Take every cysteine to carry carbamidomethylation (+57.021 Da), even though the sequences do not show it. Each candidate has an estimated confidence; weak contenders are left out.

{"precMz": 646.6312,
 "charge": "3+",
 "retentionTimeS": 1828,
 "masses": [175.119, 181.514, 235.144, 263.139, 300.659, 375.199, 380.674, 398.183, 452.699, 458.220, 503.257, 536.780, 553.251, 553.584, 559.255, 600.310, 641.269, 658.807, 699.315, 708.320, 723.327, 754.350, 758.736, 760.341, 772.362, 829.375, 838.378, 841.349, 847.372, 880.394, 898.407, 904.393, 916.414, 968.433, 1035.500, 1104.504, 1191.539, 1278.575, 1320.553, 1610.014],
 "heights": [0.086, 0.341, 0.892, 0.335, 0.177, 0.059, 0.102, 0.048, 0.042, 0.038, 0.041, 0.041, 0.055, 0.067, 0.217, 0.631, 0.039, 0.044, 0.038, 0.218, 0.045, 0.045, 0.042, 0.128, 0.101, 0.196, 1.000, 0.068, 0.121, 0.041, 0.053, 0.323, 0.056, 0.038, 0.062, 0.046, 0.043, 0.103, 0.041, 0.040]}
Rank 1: YVPYHSSSIGSCPQAER (confidence 0.99)
Elemental formula: C83H124N24O28S | Calculated monoisotopic mass: 1936.8738 Da | Mass error: -1.0 ppm | Share of listed intensity explained: 76% | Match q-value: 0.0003 | Source protein: DUF676 domain-containing protein (CHLRE_17g720261v5, A0A2K3CQ93) | Precursor neutral mass: 1936.872 Da
Assignments: 175.12 (y1+), 235.14 (a2+), 263.14 (b2+), 300.66 (y5++), 375.20 (y3+), 380.67 (y6++), 398.18 (int(PYH)), 452.70 (y8++), 503.26 (y4+), 559.26 (y15+++), 600.31 (y5+), 699.32 (y13-H2O++), 708.32 (y13++), 760.34 (y6+), 838.38 (y15++), 847.37 (y7+), 904.39 (y8+), 1104.50 (y10+), 1191.54 (y11+), 1278.58 (y12+)

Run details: This one is from Chlamydomonas reinhardtii. Deciliated cilia cross-linked in situ with 1 mM DSSO, acetone precipitated, reduced, alkylated, digested with trypsin/LysC, C18 desalted, fractionated by Superdex 30 size exclusion chromatography; Orbitrap Eclipse LC-MS with FAIMS at several compensation voltages. Recorded for this sample: strain: CC-4422 (dhc1b-3, mt+); genotype: dhc1b-3 temperature-sensitive dynein-2 heavy chain mutant; material: cilia; treatment: 34 °C for 10 hours, in situ DSSO cross-linking; medium: Tris-acetate-phosphate (TAP); extract: DSSO cross-linked peptides, size exclusion chromatography fraction; fraction: SEC B12. Peptides were produced with trypsin as the protease. Acquired on Orbitrap Eclipse.